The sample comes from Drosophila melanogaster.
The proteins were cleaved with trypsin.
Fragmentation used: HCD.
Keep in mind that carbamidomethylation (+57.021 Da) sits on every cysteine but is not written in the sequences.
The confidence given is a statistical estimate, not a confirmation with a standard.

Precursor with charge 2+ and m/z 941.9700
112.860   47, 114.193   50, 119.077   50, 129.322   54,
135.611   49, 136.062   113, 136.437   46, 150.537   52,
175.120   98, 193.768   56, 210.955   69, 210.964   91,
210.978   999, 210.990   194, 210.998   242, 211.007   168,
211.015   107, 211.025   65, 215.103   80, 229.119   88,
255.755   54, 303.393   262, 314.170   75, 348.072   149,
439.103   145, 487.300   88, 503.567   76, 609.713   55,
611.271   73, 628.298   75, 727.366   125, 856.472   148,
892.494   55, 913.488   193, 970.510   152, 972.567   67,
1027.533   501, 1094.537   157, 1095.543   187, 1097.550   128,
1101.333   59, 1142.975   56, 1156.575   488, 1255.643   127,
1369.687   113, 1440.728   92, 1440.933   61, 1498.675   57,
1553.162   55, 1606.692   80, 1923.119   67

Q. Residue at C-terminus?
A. Residue: arginine (R).

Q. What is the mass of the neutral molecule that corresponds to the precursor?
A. A neutral mass of 1881.925 Da follows from (m/z − 1.00728) × 2.

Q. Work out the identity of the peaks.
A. {"y1": 175.120, "y5": 487.300, "y9": 856.472, "y10": 913.488, "y11": 970.510, "y12": 1027.533, "y13": 1156.575, "y14": 1255.643, "y15": 1369.687, "y16": 1440.728, "b2": 215.103, "b3": 314.170, "b6": 628.298, "b7": 727.366, "b6-NH3": 611.271}

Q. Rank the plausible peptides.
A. VDVEANVEGGGPSGQAGAIR
How sure: very strong, 99%
Also possible: nothing close

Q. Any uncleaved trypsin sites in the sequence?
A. No, none.

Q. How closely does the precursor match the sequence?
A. With a calculated m/z of 941.9663, the error comes to +3.9 ppm.

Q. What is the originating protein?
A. Small ribosomal subunit protein uS9m (mRpS9, Q8SXF0), residues 325 to 344.

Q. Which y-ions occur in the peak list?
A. y1, y5, y9, y10, y11, y12, y13, y14, y15 and y16.